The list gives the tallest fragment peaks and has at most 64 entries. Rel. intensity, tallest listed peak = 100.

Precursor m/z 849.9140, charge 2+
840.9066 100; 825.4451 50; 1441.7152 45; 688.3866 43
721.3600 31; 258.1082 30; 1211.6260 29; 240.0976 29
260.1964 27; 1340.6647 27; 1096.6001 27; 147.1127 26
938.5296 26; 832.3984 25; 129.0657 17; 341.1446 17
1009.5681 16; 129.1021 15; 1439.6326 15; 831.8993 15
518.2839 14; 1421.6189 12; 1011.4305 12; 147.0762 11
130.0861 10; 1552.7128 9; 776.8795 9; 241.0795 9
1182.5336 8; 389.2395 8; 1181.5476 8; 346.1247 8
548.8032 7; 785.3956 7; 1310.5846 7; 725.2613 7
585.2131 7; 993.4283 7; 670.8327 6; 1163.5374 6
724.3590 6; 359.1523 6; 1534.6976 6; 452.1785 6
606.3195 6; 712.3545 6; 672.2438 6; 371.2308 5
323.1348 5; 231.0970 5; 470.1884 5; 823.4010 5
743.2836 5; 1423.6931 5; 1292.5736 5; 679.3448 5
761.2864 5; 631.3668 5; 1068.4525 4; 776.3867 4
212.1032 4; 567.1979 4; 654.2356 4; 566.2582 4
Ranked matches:
* EQTEDSALHGIEELK 99%
Molecular formula: C71H115N19O29; Precursor error: +1.6 ppm; Cleavages seen: 14 of 14; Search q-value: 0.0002; Source protein: Glucokinase regulatory protein (Gckr, Q07071); Protein positions: 150-164; Taxon: Rattus norvegicus; Neutral mass: 1697.813 Da
Annotation:
  129.1021 y1-H2O
  130.0861 y1-NH3
  147.1127 y1
  231.0970 internal TE
  240.0976 b2-H2O
  241.0795 b2-NH3
  258.1082 b2
  260.1964 y2
  341.1446 b3-H2O
  346.1247 internal TED
  359.1523 b3
  371.2308 y3-H2O
  389.2395 y3
  470.1884 b4-H2O
  518.2839 y4
  548.8032 y10++
  585.2131 b5-H2O
  606.3195 y11++
  631.3668 y5
  670.8327 y12++
  672.2438 b6-H2O
  688.3866 y6
  712.3545 y13-H2O++
  721.3600 y13++
  743.2836 b7-H2O
  761.2864 b7
  776.3867 y14-H2O++
  776.8795 y14-NH3++
  785.3956 y14++
  825.4451 y7
  840.9066 p-H2O++
  938.5296 y8
  993.4283 b9-H2O
  1009.5681 y9
  1011.4305 b9
  1068.4525 b10
  1096.6001 y10
  1163.5374 b11-H2O
  1181.5476 b11
  1211.6260 y11
  1292.5736 b12-H2O
  1310.5846 b12
  1340.6647 y12
  1421.6189 b13-H2O
  1423.6931 y13-H2O
  1439.6326 b13
  1441.7152 y13
  1534.6976 b14-H2O
  1552.7128 b14

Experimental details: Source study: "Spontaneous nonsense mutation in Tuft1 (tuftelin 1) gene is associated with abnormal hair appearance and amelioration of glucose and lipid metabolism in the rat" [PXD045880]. The biological source of the sample is Rattus norvegicus. Sample conditions: strain: BXH6 recombinant inbred; material: liver; genotype: Tuft1 nonsense mutant. Enzyme used for proteolysis: trypsin. Instrument and fragmentation method: Orbitrap Exploris 480, HCD.